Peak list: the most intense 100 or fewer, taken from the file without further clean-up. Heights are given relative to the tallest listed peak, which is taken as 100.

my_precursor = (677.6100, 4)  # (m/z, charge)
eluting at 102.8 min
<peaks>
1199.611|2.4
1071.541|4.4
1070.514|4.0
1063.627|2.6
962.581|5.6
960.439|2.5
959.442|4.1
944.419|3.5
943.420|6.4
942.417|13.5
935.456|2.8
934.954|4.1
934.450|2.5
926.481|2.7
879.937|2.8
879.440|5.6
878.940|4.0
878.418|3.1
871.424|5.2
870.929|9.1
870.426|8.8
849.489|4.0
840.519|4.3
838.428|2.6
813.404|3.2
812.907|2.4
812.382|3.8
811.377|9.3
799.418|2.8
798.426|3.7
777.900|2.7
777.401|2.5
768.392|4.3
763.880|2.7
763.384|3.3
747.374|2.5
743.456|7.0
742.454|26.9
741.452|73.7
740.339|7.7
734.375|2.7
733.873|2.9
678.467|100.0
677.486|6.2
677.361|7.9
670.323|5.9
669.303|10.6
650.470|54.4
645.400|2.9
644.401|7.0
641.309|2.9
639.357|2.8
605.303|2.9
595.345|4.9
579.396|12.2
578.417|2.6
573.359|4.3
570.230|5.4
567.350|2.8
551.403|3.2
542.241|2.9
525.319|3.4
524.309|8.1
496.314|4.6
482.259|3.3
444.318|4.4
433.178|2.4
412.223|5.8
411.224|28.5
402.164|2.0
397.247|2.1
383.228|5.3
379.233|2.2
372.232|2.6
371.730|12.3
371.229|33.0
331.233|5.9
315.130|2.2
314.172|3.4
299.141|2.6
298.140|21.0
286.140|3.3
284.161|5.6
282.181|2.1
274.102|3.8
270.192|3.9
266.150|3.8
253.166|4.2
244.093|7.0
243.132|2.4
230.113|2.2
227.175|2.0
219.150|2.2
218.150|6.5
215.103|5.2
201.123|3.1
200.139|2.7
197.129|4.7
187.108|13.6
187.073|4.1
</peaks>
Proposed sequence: DVAM(ox)HVAAMKPVSLSADQVPAELIAK (99%)
Chemical formula: C118H199N31O37S2
Calculated monoisotopic mass: 2706.4085 Da
Error: +0.9 ppm
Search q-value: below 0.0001
From protein: Elongation factor Ts (tsf, Q1LNF7)
Taxon: Cupriavidus metallidurans
Precursor neutral mass: 2706.411 Da
Residues whose order the peaks leave open: D1-V2, P11-L14, A25-K26
Assigned peaks: 741.452 is y_7; 371.229 is y_7 2+; 411.224 is internal PAEL; 742.454 is y_7 13C; 298.140 is internal PAE; 187.108 is a_2; 942.417 is b_9; 371.730 is y_7 2+ 13C; 669.303 is b_6; 811.377 is b_8; 870.929 is b_17 2+ 13C; 870.426 is b_17 2+; 524.309 is internal PAELI; 740.339 is b_7; 644.401 is y_6; 743.456 is y_7 13C2; 244.093 is internal DQ; 218.150 is y_2; 943.420 is b_9 13C; 331.233 is y_3; 412.223 is internal PAEL 13C; 284.161 is internal PVS; 570.230 is b_5; 871.424 is b_17 2+ 13C2; 215.103 is b_2; 595.345 is internal PAELIA; 197.129 is internal PV; 444.318 is y_4; 840.519 is y_8; 573.359 is y_5; 768.392 is b_15-H2O 2+; 187.073 is internal AD; 934.954 is b_18 2+ 13C; 1070.514 is b_10; 266.150 is internal PVS-H2O; 274.102 is internal SAD; 812.382 is b_8 13C; 944.419 is b_9 13C2; 314.172 is internal AEL; 286.140 is b_3; 813.404 is b_16 2+ 13C; 878.418 is b_9-CH4SO; 201.123 is y_2-NH3; 542.241 is a_5; 733.873 is b_14 2+; 605.303 is b_6-CH4SO; 641.309 is a_6; 645.400 is y_6 13C; 935.456 is b_18 2+ 13C2; 200.139 is y_2-H2O; 777.900 is b_15 2+ 13C; 734.375 is b_14 2+ 13C; 299.141 is internal PAE 13C; 372.232 is y_7 2+ 13C2; 934.450 is b_18 2+; 777.401 is b_15 2+; 747.374 is b_8-CH4SO; 812.907 is b_16 2+; 433.178 is b_4; 243.132 is internal EL; 315.130 is internal ADQ; 397.247 is internal PVSL; 402.164 is internal SADQ; 227.175 is internal LI

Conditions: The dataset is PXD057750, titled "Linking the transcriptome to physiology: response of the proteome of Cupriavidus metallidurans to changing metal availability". The sample material stems from Cupriavidus metallidurans CH34. Experimental condition: medium: Tris-buffered mineral salt medium with sodium gluconate. Peptides were produced with trypsin as the protease. Mass spectrometer: Orbitrap Exploris 480. Fragmentation method: HCD.